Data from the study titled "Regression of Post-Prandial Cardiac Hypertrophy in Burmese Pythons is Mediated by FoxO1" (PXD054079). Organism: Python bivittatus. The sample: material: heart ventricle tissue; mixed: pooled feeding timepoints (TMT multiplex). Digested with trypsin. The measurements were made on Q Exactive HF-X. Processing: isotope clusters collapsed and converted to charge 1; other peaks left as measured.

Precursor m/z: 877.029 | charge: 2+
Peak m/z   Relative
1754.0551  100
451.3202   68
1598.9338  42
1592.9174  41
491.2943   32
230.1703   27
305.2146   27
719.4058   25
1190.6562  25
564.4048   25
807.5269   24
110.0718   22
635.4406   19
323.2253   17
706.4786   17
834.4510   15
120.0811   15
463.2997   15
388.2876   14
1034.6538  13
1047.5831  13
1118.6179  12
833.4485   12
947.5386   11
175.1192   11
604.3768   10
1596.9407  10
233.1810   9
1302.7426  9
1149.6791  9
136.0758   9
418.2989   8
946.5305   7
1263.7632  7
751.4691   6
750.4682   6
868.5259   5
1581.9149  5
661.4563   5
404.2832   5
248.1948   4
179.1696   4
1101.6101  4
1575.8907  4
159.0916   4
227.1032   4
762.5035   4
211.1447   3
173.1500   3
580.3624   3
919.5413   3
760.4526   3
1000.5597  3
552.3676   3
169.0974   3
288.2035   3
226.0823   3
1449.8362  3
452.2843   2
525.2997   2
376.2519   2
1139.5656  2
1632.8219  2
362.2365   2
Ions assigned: 451.3202 y1; 564.4048 y2; 635.4406 y3; 706.4786 y4; 807.5269 y5; 1034.6538 y7; 1149.6791 y8; 491.2943 b1; 604.3768 b2; 719.4058 b3; 833.4485 b4; 946.5305 b5; 1047.5831 b6; 1118.6179 b7; 1302.7426 b9; 463.2997 a1; 159.0916 Imm-W; 305.2146 cleaved tag
Matches:
1. [TMTpro]-WIDNITAALK[TMTpro] (99%)
Modified residues: a TMTpro tag on the N-terminus and a TMTpro tag on K10; Intensity explained: 41%; Source protein: Nibrin (NBN, A0A9F2RBR0); Position in protein: 288-297; Stretches of unproven order: none